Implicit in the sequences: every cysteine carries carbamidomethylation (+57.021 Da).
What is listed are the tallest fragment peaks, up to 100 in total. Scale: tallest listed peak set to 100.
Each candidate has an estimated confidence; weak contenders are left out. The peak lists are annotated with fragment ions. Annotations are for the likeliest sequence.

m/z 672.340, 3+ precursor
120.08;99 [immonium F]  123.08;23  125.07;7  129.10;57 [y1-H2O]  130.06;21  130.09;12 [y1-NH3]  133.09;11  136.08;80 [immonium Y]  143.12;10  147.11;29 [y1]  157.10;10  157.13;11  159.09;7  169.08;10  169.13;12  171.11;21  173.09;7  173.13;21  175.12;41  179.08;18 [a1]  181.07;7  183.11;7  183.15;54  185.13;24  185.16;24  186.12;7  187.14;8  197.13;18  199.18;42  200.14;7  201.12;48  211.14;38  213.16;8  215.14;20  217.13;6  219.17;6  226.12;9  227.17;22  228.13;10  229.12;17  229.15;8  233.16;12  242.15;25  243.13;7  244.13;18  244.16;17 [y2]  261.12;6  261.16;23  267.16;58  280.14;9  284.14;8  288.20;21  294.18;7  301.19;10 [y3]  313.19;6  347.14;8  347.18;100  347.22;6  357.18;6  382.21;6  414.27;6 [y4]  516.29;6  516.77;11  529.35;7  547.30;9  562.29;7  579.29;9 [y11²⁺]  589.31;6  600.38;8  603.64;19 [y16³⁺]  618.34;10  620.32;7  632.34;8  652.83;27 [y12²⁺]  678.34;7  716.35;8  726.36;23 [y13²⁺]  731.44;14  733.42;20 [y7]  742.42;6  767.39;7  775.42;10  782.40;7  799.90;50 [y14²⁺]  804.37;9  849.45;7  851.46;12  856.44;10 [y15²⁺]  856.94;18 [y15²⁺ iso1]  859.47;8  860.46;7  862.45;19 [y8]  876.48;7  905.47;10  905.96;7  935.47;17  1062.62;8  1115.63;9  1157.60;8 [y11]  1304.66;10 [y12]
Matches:
1. [Carbamyl]-YPIFFFGTHETAFLGPK (firm, 99%)
Modifications: carbamylation on the N-terminus
Bond coverage: 12 of 16
Neutral mass: 2013.998 Da

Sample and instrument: The sample material stems from Homo sapiens. Conditions of this sample: run type: fraction series; strain: HEK293; material: cells; dose: 1 mg peptide; fraction: 03. The proteins had been digested by trypsin. Fragmentation = HCD.